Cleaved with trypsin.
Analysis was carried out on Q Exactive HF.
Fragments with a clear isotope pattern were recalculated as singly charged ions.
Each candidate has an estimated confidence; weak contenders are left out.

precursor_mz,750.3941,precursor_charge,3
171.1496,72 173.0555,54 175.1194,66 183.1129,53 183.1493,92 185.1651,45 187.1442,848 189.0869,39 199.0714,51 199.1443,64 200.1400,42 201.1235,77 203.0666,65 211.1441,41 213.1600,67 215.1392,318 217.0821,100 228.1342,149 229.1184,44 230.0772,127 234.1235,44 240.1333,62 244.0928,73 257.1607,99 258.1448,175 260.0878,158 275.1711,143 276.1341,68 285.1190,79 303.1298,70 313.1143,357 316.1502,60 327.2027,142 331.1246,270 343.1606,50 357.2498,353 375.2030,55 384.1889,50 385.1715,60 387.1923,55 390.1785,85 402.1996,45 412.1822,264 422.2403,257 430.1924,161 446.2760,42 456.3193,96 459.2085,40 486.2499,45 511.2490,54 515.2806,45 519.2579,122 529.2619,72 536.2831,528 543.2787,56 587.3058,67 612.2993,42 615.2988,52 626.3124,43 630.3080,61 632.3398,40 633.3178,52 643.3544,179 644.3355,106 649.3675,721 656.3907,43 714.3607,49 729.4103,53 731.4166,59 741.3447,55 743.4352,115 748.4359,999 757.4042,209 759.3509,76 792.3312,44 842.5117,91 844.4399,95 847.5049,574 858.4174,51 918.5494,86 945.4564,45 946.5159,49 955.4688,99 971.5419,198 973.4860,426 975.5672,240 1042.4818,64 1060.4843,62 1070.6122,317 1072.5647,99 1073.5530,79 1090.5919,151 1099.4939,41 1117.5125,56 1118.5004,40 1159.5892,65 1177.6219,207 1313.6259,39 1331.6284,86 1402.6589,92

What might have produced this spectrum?
1) TLEDKGISEVSDGAVVINFQK - 0.99

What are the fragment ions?
275.1711 y2 +QK, 422.2403 y3 +F, 536.2831 y4 +N, 649.3675 y5 +I, 748.4359 y6 +V, 847.5049 y7 +V, 918.5494 y8 +A, 975.5672 y9 +G, 1090.5919 y10 +D, 1177.6219 y11 +S, 215.1392 b2 +TL, 459.2085 b4 +ED, 587.3058 b5 +K, 644.3355 b6 +G, 757.4042 b7 +I, 844.4399 b8 +S, 973.4860 b9 +E, 1072.5647 b10 +V, 1159.5892 b11 +S, 1331.6284 b13 +DG, 1402.6589 b14 +A, 257.1607 y2-H2O, 258.1448 y2-NH3, 519.2579 y4-NH3, 632.3398 y5-NH3, 731.4166 y6-NH3, 1073.5530 y10-NH3, 626.3124 b6-H2O, 955.4688 b9-H2O, 1313.6259 b13-H2O, 187.1442 a2, 729.4103 a7, 171.1496 internal VV-CO, 173.0555 internal DG, 183.1129 internal IS-H2O, 185.1651 internal VI-CO, 189.0869 internal SE-CO, 199.0714 internal SE-H2O, 199.1443 internal VV, 200.1400 internal IN-CO, 201.1235 internal IS, 203.0666 internal SD, 213.1600 internal VI, 217.0821 internal SE, 228.1342 internal IN, 229.1184 internal EV, 244.0928 internal DGA, 260.0878 internal SDG, 276.1341 internal FQ, 316.1502 internal SEV, 327.2027 internal VIN, 331.1246 internal SDGA, 343.1606 internal DGAV, 375.2030 internal INF, 390.1785 internal NFQ, 430.1924 internal EDKG